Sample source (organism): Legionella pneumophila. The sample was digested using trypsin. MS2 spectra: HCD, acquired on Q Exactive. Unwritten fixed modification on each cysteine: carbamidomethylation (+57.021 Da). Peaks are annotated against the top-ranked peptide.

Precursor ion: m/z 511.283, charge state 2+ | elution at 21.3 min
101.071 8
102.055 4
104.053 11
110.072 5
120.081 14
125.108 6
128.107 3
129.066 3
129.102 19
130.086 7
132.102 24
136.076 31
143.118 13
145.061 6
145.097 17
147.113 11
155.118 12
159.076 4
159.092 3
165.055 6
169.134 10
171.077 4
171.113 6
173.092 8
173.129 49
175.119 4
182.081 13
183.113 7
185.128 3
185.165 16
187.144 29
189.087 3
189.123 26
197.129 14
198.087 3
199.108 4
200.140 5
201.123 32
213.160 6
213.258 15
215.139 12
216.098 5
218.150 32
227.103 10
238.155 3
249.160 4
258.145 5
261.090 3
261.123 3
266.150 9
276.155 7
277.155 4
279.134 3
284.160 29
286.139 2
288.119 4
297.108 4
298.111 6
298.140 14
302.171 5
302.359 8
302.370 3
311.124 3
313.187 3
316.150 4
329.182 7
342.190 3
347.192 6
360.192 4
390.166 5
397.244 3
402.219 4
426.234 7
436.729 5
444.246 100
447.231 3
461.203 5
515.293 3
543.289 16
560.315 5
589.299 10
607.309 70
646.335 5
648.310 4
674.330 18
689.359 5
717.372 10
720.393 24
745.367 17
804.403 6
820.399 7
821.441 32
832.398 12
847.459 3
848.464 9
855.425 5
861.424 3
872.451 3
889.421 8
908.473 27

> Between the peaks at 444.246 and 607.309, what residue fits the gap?
The two peaks differ by 163.063; this matches tyrosine (Y), residue mass 163.063.

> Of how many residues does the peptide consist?
It has 9 residues.

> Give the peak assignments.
[(147.113, "y1 +K"), (218.150, "y2 +A"), (347.192, "y3 +E"), (444.246, "y4 +P"), (607.309, "y5 +Y"), (720.393, "y6 +L"), (821.441, "y7 +T"), (908.473, "y8 +S"), (201.123, "b2 +LS"), (302.171, "b3 +T"), (129.102, "y1-H2O"), (130.086, "y1-NH3"), (200.140, "y2-H2O"), (329.182, "y3-H2O"), (426.234, "y4-H2O"), (589.299, "y5-H2O"), (402.219, "y7-H2O²⁺"), (183.113, "b2-H2O"), (284.160, "b3-H2O"), (397.244, "b4-H2O"), (173.129, "a2"), (171.077, "internal ST-H2O"), (187.144, "internal TL-CO"), (189.087, "internal ST"), (197.129, "internal TL-H2O"), (199.108, "internal PE-CO"), (215.139, "internal TL"), (227.103, "internal PE"), (249.160, "internal LY-CO"), (261.123, "internal YP"), (277.155, "internal LY"), (298.140, "internal PEA"), (390.166, "internal YPE"), (461.203, "internal YPEA"), (102.055, "immonium E"), (136.076, "immonium Y")]

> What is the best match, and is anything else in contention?
LSTLYPEAK
Assignment confidence: 99%

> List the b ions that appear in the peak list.
b2 and b3.

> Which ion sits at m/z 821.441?
That peak, m/z 821.441, is y7: the last 7 residues (TLYPEAK), charge 1+.

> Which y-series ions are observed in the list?
y1, y2, y3, y4, y5, y6, y7 and y8.